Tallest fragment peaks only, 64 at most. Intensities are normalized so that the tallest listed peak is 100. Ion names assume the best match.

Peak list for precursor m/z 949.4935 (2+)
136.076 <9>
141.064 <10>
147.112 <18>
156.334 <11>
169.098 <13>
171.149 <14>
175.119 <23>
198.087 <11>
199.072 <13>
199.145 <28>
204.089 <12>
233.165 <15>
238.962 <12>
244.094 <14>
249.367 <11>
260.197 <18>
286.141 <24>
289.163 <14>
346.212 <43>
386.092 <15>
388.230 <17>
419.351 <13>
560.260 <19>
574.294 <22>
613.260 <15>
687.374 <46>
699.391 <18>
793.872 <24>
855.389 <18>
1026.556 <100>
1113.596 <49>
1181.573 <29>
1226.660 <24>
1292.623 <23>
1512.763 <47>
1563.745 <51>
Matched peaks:
y1: 175.119
internal GDL: 286.141
y2: 289.163
y3: 388.230
y5: 574.294
y6: 687.374
b10-NH3: 855.389
y9: 1026.556
y10: 1113.596
y11: 1226.660
y15: 1512.763
Candidates:
1. LGSQGGGDLSPLELADVNR (confidence 99%)
Mods: none
Elemental formula: C79H132N24O30
Monoisotopic mass: 1896.9541 Da
Error: +9.7 ppm
Bonds covered: 9 of 18
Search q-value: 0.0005
Taxon: Mus musculus
Residues the ladder does not order: L1-Q4, G5-D8, P11-E13, A15-D16

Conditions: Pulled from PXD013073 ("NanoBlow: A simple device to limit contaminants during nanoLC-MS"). The sample material stems from Mus musculus. Conditions of this sample: material: brain tryptic digest; dose: 100 ng peptide injected. Protease for the digest: trypsin. Fragment spectra were generated by HCD and measured on Q Exactive.